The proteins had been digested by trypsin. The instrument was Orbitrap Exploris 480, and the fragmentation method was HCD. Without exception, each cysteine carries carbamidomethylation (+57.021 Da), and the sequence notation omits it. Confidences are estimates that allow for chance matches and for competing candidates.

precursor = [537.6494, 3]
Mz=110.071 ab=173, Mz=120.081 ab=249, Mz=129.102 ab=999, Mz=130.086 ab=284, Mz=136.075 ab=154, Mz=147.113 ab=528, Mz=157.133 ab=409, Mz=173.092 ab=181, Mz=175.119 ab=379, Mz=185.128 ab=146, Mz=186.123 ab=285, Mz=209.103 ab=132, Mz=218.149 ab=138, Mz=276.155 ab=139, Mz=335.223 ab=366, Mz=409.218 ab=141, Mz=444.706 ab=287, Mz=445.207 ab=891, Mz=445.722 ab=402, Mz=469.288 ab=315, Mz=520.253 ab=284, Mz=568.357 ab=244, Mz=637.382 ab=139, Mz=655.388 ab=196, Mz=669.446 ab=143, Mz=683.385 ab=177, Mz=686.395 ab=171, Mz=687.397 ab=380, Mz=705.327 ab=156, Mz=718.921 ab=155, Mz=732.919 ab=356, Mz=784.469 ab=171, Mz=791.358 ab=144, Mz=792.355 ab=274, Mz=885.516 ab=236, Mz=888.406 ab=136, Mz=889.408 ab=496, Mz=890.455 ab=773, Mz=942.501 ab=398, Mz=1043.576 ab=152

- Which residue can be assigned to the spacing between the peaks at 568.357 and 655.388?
  Observed difference: 87.031. Matching residue: serine (S). Residue mass: 87.032.

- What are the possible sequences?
  RLGAAVSATDVRPAVK (0.99)

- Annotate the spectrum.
  147.113 is y1, 669.446 is y6, 335.223 is y6^2, 784.469 is y7, 885.516 is y8, 1043.576 is y10, 469.288 is b5, 568.357 is b6, 655.388 is b7, 942.501 is b10, 683.385 is b14^2, 732.919 is b15^2, 129.102 is y1-H2O, 130.086 is y1-NH3, 718.921 is y15-H2O^2, 637.382 is b7-H2O

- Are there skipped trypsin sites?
  1 (after R1).

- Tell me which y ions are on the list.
  y1, y6, y7, y8 and y10.

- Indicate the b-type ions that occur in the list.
  b5, b6, b7, b10, b14 and b15.